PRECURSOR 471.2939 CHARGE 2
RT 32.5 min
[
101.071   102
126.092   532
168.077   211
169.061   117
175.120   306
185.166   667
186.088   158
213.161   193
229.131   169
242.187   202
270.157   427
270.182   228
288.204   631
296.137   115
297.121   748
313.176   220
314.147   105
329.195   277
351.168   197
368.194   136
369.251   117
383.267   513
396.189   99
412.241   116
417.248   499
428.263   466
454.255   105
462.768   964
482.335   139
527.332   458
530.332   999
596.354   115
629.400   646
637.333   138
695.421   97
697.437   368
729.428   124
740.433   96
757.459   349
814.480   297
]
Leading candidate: VIVLGEGVR
Probability correct: 0.25
Next best: VLK(+42.01)VDK(+42.01)R (0.05)
The fragments do not clearly separate these candidates.
Explained peaks under the best match: {"y1": 175.12, "y7": 729.43, "b2": 213.16, "b5": 482.34, "a2": 185.17}

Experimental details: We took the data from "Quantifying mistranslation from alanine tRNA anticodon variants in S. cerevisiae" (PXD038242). Derived from Saccharomyces cerevisiae. Recorded for this sample: material: cells; medium: medium lacking leucine and uracil. Peptides were produced with trypsin as the protease. Data were collected with HCD fragmentation on Orbitrap Eclipse.